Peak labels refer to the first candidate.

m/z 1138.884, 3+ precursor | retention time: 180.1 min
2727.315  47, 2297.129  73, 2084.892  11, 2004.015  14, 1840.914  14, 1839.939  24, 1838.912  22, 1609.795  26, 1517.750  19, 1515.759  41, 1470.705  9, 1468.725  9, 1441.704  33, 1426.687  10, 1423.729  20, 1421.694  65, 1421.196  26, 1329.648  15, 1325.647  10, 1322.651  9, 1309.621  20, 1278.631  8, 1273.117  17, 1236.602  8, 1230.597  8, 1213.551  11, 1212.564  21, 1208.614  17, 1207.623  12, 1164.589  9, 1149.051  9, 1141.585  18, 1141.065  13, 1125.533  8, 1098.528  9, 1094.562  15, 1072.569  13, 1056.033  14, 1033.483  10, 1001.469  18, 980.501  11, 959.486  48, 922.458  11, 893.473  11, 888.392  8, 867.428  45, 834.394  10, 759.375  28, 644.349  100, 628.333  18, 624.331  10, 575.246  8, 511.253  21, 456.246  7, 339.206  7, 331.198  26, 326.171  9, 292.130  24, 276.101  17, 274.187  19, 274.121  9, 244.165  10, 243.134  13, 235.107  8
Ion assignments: 274.187 is y2, 644.349 is y6, 959.486 is y9, 1072.569 is y10, 1515.759 is y14, 1839.939 is y17, 1056.033 is y19^2, 2297.129 is y21, 1149.051 is y21^2, 2727.315 is y25, 276.101 is b3, 575.246 is b6, 759.375 is b8, 511.253 is b6-CH4SO, 624.331 is b7-CH4SO, 1033.483 is b20-H2O^2
Assignment: M(ox)GAEAVLALMDADRDPNLPSC(cam)VISLDGNQAVR [90%]
PTMs: oxidation on M1 and carbamidomethylation on C21 | Bond coverage: 12 of 31 | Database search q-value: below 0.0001

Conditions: Biological source: Schistosoma mansoni. Experimental condition: material: male head; time: adult, 45 days after mouse infection; sex: male. Proteins were proteolysed with trypsin.